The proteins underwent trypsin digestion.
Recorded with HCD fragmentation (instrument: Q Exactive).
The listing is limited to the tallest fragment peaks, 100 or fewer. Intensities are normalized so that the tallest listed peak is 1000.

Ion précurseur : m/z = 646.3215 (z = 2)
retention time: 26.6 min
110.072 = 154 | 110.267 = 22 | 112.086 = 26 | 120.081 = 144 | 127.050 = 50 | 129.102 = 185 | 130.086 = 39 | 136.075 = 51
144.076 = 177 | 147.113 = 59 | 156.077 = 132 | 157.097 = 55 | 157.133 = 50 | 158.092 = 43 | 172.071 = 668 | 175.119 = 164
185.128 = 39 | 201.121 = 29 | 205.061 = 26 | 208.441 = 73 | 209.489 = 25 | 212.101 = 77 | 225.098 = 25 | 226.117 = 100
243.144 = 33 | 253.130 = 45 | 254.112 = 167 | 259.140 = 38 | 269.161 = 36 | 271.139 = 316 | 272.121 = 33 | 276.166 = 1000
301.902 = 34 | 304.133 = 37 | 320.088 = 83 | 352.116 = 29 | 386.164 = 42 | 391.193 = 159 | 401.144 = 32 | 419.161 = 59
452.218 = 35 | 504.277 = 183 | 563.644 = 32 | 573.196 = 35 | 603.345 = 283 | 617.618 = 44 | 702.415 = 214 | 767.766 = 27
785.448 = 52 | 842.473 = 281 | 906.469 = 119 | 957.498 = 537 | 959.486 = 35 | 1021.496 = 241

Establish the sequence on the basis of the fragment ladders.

The precursor ion at m/z 646.3215 carries charge 2+, so its neutral mass is 1290.628 Da.

y-ion series, C-terminus onward, starting at 19.018 (water plus a proton):
y1 175.119: +156.101 = R
y2 276.166: +101.047 = T
y3 391.193: +115.027 = D
y4 504.277: +113.084 = L/I
y5 603.345: +99.068 = V
y6 702.415: +99.070 = V
y8 906.469: +204.054 = a gap that could be G + M(+15.99)
y9 1021.496: +115.027 = D
Mass difference, last y ion to MH+: 270.14 = a gap that could be N + R

b ladder, starting at 1.007 for a proton, read from the N-terminus:
b2 172.071: +171.064 = a gap that could be G + N
b3 271.139: +99.068 = V
b4 386.164: +115.025 = D

That gives {171.064}VD{204.054}VVLDTR; these steps do not settle the rest. Any L could be I.

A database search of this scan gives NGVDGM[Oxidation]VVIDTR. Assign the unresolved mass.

Gap 171.064 -> NG (171.064)
Gap 204.054 -> GM[Oxidation] (204.057)
Whole peptide: calculated 1290.624 Da, measured 1290.628.

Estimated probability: 0.99
Fragment assignments: 276.17 (y2); 172.07 (b2); 957.50 (y9-CH4SO); 271.14 (b3); 603.35 (y5); 842.47 (y8-CH4SO); 1021.50 (y9); 702.42 (y6); 129.10 (internal GV-CO); 504.28 (y4); 144.08 (a2); 254.11 (b3-NH3); 175.12 (y1); 391.19 (y3); 906.47 (y8); 320.09 (internal DGM[Oxidation]); 419.16 (internal VDGM[Oxidation]); 157.10 (internal GV); 785.45 (y7-CH4SO); 253.13 (b3-H2O); 158.09 (y1-NH3); 386.16 (b4); 259.14 (y2-NH3); 304.13 (internal GM[Oxidation]V); 573.20 (b6-NH3); 243.14 (a3); 112.09 (imm. R-NH3)